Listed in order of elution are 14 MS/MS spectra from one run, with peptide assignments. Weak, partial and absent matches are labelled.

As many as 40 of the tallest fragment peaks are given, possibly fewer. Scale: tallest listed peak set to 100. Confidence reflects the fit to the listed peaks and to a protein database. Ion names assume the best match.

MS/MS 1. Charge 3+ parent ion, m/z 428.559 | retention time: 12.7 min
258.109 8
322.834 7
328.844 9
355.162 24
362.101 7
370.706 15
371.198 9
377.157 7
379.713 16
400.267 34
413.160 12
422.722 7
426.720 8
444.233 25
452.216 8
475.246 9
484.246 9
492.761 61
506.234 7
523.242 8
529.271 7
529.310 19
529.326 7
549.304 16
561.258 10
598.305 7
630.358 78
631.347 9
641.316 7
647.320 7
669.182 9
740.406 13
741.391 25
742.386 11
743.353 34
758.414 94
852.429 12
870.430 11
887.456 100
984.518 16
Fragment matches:
- y3 +KPR, 400.267
- y4 +E, 529.310
- y5 +T, 630.358
- y6 +Q, 758.414
- y6 2+, 379.713
- y7 +E, 887.456
- y7 2+, 444.233
- y8 +P, 984.518
- y8 2+, 492.761
- y8 3+, 328.844
- y9 2+ +L, 549.304
- y6-H2O, 740.406
- y6-NH3, 741.391
- y6-H2O 2+, 370.706
- y6-NH3 2+, 371.198
- y7-NH3, 870.430
- y8-NH3 2+, 484.246
- y10-NH3 2+, 598.305
- int. EQ, 258.109
- int. PEQ, 355.162
Possible identities: {"ADLPEQTEKPR": "99%"}

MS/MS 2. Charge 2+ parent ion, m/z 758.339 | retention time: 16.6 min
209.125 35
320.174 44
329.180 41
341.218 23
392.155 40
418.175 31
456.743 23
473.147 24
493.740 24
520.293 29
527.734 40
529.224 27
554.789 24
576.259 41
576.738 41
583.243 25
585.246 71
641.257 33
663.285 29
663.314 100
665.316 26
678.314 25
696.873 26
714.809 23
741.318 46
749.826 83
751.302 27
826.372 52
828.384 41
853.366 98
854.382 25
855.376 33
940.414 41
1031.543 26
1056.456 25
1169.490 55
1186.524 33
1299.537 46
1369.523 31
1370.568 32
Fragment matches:
- y5, 576.259
- y7 +YN, 853.366
- b2 +YR, 320.174
- b5 +DID, 663.314
- b6 +Y, 826.372
- b7 +N, 940.414
- b8 2+ +N, 527.734
- b9 +D, 1169.490
- b9 2+, 585.246
- y3-H2O, 329.180
- b3-NH3, 418.175
- b9-NH3 2+, 576.738
- b10-NH3 2+, 641.257
- p-NH3 2+, 749.826
- int. YNN, 392.155
Possible identities: {"YRDIDYNNDEAK": "99%"}

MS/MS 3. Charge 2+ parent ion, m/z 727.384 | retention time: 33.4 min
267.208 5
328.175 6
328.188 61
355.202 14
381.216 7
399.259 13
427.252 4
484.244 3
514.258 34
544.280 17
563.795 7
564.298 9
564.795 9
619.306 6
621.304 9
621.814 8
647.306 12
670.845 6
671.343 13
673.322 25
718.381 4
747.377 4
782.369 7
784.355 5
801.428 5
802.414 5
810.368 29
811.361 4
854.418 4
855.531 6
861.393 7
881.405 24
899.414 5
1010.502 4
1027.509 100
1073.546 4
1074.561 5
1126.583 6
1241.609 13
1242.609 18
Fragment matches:
- y3 +YAK, 381.216
- y4 +Y, 544.280
- y5 +E, 673.322
- y6 +K, 801.428
- y8 +PE, 1027.509
- y8 2+, 514.258
- y9 +V, 1126.583
- y9 2+, 563.795
- y10 +D, 1241.609
- y10 2+, 621.304
- y11 2+ +V, 670.845
- b3 +LVD, 328.188
- b4 +V, 427.252
- b9, 1073.546
- y8-NH3, 1010.502
- a4, 399.259
- p-H2O 2+, 718.381
- int. PEK, 355.202
- int. PEKE, 484.244
- int. PEKEY, 647.306
- int. PEKEYY, 810.368
- y9 2+ 13C, 564.298
- y9 2+ 13C2, 564.795
- y10 13C, 1242.609
Possible identities: {"LVDVPEKEYYAK": "99%"}

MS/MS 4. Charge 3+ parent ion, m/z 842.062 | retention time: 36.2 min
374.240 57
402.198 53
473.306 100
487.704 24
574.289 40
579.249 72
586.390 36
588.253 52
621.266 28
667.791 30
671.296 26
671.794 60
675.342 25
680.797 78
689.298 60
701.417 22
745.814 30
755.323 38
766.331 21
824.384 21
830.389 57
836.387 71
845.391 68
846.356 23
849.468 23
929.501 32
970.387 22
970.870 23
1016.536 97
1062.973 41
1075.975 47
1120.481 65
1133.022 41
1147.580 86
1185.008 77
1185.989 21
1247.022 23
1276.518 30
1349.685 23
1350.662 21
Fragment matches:
- y3 +INK, 374.240
- y4 +V, 473.306
- y5 +I, 586.390
- y6 +D, 701.417
- y8 +NN, 929.501
- y9 +S, 1016.536
- y10 +M, 1147.580
- y10 2+, 574.289
- y12 +TT, 1349.685
- y12 2+, 675.342
- b4, 402.198
- b11 2+, 588.253
- b13 2+ +TT, 689.298
- b20 2+, 1075.975
- b7-H2O, 755.323
- b11-H2O 2+, 579.249
- b13-NH3 2+, 680.797
- b14-H2O 2+, 745.814
- b16-H2O 2+, 846.356
- p-NH3 3+, 836.387
Possible identities: {"SKADC(+57.02)PNAETTTTMSNNDIVINK": "90%"}

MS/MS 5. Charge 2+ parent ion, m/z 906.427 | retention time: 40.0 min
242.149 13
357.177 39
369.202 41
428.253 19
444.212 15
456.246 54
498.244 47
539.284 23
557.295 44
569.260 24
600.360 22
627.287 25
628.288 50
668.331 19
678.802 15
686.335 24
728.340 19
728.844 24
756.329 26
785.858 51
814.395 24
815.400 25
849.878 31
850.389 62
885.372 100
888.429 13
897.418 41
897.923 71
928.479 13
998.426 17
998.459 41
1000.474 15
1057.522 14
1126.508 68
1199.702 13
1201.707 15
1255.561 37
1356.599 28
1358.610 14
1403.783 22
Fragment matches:
- y3 +HGR, 369.202
- y4 +E, 498.244
- y5 +E, 627.287
- y6 +E, 756.329
- y7 +E, 885.372
- y8 +L, 998.459
- y9 +Q, 1126.508
- y10 +E, 1255.561
- y10 2+, 628.288
- y11 +T, 1356.599
- y11 2+, 678.802
- y12 2+ +V, 728.340
- y13 2+ +D, 785.858
- y14 2+ +Q, 849.878
- b2 +LQ, 242.149
- b3 +D, 357.177
- b4 +V, 456.246
- b5 +T, 557.295
- b6 +E, 686.335
- b7 +Q, 814.395
- b5-H2O, 539.284
- b6-H2O, 668.331
- a4, 428.253
- p-H2O 2+, 897.418
- p-NH3 2+, 897.923
- int. QDVT, 444.212
- y12 2+ 13C, 728.844
- b7 13C, 815.400
Possible identities: {"LQDVTEQLEEEEHGR": "99%"}

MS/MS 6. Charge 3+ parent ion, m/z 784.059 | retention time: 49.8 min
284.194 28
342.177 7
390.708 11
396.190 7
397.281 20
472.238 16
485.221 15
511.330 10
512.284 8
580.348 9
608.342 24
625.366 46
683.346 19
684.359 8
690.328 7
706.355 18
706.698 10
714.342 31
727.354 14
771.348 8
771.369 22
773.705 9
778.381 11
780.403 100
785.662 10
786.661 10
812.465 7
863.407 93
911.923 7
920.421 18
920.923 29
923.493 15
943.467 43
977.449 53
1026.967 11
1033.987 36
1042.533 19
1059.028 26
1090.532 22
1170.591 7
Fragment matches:
- y5, 683.346
- y5 2+, 342.177
- y6 +P, 780.403
- y6 2+, 390.708
- y7 +Y, 943.467
- y7 2+, 472.238
- y8 +V, 1042.533
- y10 +GA, 1170.591
- y12 2+ +PC(+57.02), 714.342
- y13 2+ +N, 771.369
- y15 2+ +PS, 863.407
- y16 2+ +N, 920.421
- y17 2+ +N, 977.449
- y18 2+ +I, 1033.987
- y19 2+ +L, 1090.532
- y19 3+, 727.354
- b3 +AVL, 284.194
- b4 +I, 397.281
- b5 +N, 511.330
- b6 +N, 625.366
- b9 +PSN, 923.493
- y16-NH3 2+, 911.923
- b6-NH3, 608.342
- p-NH3 3+, 778.381
- int. PSNP, 396.190
- int. PC(+57.02)GAV, 485.221
- y16 2+ 13C, 920.923
Possible identities: {"AVLINNPSNPC(+57.02)GAVYPEEHLR": "99%"}

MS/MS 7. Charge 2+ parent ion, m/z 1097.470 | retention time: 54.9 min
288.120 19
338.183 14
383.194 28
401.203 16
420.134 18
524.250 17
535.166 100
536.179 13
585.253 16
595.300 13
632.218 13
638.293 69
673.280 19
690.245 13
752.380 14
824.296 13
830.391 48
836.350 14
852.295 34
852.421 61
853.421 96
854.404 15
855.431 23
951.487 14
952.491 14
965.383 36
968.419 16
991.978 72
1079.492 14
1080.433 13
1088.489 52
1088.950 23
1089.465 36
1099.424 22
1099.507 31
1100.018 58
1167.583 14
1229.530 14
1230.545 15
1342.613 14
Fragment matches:
- y11, 1229.530
- y12 +L, 1342.613
- y15 2+ +PGY, 830.391
- b3 +C(+57.02)VC(+57.02), 420.134
- b4 +D, 535.166
- b5 +P, 632.218
- b7 +GY, 852.295
- b8 +L, 965.383
- p-NH3 2+, 1088.950
Possible identities: {"C(+57.02)VC(+57.02)DPGYLNDGTTFSTC(+57.02)VK": "90%"}

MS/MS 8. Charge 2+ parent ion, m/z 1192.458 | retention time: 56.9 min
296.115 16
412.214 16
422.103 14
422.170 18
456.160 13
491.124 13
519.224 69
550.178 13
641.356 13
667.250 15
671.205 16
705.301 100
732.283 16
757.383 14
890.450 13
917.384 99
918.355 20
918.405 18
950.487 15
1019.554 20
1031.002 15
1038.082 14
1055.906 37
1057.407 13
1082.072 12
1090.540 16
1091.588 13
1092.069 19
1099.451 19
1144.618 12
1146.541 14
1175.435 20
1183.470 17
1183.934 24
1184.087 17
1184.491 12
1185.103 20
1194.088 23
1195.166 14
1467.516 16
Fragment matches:
- y3 +C(+57.02)DK, 422.170
- y4 +P, 519.224
- y5 +W, 705.301
- y7 +PD, 917.384
- y9 +HE, 1183.470
- y15 2+, 1055.906
- p-NH3 2+, 1183.934
Possible identities: {"IC(+57.02)YDC(+57.02)YYYHEPDWPC(+57.02)DK": "90%"}

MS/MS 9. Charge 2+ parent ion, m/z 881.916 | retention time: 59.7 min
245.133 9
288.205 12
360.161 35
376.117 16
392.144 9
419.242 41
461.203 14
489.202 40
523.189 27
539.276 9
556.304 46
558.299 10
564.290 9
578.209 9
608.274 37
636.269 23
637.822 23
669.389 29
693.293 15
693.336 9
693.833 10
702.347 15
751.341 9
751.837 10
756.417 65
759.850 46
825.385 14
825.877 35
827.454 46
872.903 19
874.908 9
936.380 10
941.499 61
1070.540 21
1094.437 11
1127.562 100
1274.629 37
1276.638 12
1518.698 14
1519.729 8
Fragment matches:
- y2 +LR, 288.205
- y3 +M, 419.242
- y4 +H, 556.304
- y5 +L, 669.389
- y6 +S, 756.417
- y7 +A, 827.454
- y8 +N, 941.499
- y9 +E, 1070.540
- y10 +G, 1127.562
- y10 2+, 564.290
- y11 +F, 1274.629
- y11 2+, 637.822
- y12 2+ +E, 702.347
- y13 +D, 1518.698
- y13 2+, 759.850
- y14 2+ +M, 825.385
- b2 +IM, 245.133
- b3 +D, 360.161
- b4 +E, 489.202
- b5 +F, 636.269
- b6 +G, 693.293
- b8 +EN, 936.380
- b10 +AS, 1094.437
- y4-NH3, 539.276
- y12-H2O 2+, 693.336
- y12-NH3 2+, 693.833
- y13-NH3 2+, 751.341
- a5, 608.274
- p-H2O 2+, 872.903
- int. MDE, 376.117
- int. DEF, 392.144
- int. MDEF, 523.189
- y13-NH3 2+ 13C, 751.837
Possible identities: {"IMDEFGENASLHMLR": "99%"}

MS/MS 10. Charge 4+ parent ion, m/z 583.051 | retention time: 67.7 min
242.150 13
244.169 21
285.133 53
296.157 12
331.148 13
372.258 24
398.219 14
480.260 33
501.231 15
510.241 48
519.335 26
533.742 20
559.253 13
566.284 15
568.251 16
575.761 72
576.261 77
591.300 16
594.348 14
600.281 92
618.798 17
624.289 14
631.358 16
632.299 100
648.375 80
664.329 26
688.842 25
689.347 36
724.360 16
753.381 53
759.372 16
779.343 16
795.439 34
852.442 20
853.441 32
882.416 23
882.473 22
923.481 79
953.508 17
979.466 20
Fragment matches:
- y2 +PK, 244.169
- y3 +K, 372.258
- y4 +F, 519.335
- y5 +E, 648.375
- y6 +F, 795.439
- y6 2+, 398.219
- y7 +S, 882.473
- y8 +A, 953.508
- b2 +HF, 285.133
- b5 +TVD, 600.281
- b8 +PNA, 882.416
- b9 2+ +H, 510.241
- b10 2+ +M, 575.761
- b11 2+ +L, 632.299
- b12 2+ +I, 688.842
- b13 2+ +A, 724.360
- b17 2+, 979.466
- b9-H2O 2+, 501.231
- b14-NH3 2+, 759.372
- b10 2+ 13C, 576.261
- b12 2+ 13C, 689.347
Possible identities: {"HFTVDPNAHMLIASFEFKPK": "99%"}

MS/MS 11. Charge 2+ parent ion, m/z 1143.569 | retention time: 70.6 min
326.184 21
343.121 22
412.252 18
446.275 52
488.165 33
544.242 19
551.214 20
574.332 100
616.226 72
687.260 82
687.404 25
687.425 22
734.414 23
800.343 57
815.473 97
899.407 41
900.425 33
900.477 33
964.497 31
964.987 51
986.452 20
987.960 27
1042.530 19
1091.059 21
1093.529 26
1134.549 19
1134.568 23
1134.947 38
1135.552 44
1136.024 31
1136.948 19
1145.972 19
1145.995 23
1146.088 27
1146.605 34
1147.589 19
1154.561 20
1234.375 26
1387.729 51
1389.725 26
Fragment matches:
- y4, 446.275
- y5 +Q, 574.332
- y6 +I, 687.425
- b4, 488.165
- b5 +Q, 616.226
- b6 +A, 687.260
- b7 +L, 800.343
- p-H2O 2+, 1134.568
Possible identities: {"DDEQQALISNDEIKIQTIGR": "90%"}

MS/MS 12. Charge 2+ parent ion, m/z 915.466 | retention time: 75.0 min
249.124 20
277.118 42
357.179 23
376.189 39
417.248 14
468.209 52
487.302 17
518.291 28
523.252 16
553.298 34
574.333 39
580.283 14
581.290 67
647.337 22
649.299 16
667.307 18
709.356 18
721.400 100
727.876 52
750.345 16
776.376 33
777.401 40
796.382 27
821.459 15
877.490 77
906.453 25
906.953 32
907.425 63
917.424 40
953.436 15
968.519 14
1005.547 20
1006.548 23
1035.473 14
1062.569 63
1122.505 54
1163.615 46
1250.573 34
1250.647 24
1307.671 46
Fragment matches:
- y4, 487.302
- y5 +S, 574.333
- y6 +F, 721.400
- y8 +GV, 877.490
- y9 +Q, 1005.547
- y10 +G, 1062.569
- y11 +T, 1163.615
- y12 +S, 1250.647
- y13 +G, 1307.671
- y14 2+ +F, 727.876
- y15 2+ +V, 777.401
- b2 +FE, 277.118
- b3 +V, 376.189
- b4 +F, 523.252
- b6 +GS, 667.307
- b9 +TGQ, 953.436
- b6-H2O, 649.299
- b7-H2O, 750.345
- a2, 249.124
- p-H2O 2+, 906.453
- p-NH3 2+, 906.953
- y9 13C, 1006.548
Possible identities: {"FEVFGSTGQGVFSNVVR": "99%"}

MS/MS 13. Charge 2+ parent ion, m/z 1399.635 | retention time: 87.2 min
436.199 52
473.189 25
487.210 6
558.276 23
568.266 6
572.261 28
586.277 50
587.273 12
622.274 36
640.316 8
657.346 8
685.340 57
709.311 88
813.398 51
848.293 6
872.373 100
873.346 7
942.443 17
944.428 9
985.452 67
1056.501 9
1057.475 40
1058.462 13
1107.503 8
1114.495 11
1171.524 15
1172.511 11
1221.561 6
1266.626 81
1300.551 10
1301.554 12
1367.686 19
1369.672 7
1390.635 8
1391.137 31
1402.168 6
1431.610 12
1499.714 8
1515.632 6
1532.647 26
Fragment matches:
- y3 +C(+57.02)TR, 436.199
- y4 +W, 622.274
- y5 +S, 709.311
- y6 +Y, 872.373
- y7 +L, 985.452
- y8 +A, 1056.501
- y10 +PL, 1266.626
- y11 +T, 1367.686
- b4, 473.189
- b5 +I, 586.277
- b6 +V, 685.340
- b7 +Q, 813.398
- b8 +E, 942.443
- b9 +D, 1057.475
- b10 +G, 1114.495
- b11 +G, 1171.524
- b12 +E, 1300.551
- b13 +M, 1431.610
- b14 +T, 1532.647
- b5-H2O, 568.266
- b14-NH3, 1515.632
- a5, 558.276
- a6, 657.346
- p-H2O 2+, 1390.635
- p-NH3 2+, 1391.137
- b12 13C, 1301.554
Possible identities: {"VEEDIVQEDGGEMTPLALYSWC(+57.02)TR": "99%"}

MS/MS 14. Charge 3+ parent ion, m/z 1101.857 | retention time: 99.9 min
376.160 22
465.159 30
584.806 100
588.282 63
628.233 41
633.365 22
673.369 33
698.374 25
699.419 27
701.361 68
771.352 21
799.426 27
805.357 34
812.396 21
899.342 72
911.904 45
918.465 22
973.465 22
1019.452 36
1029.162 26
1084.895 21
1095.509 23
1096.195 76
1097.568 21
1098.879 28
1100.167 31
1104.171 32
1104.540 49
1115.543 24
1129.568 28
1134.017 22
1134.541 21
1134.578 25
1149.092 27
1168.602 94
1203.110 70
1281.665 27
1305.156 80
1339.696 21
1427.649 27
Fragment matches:
- y10, 1168.602
- y10 2+, 584.806
- y13 2+ +GAV, 698.374
- y20 2+, 1129.568
- y21 2+ +F, 1203.110
- b4, 465.159
- b5 +Y, 628.233
- b8 +DGV, 899.342
- p-NH3 3+, 1096.195
Possible identities: {"YGEDYDGVFTWVFEISGAVPPEHLIDGYK": "60%", "another sequence or form": "40%"}

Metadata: The sample under study is from Adineta vaga. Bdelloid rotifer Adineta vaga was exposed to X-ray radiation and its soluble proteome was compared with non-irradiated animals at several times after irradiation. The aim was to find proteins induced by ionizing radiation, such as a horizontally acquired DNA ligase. Recorded for this sample: material: whole animal soluble protein extract. Protease used: trypsin. Measurements were performed with timsTOF Pro as the instrument.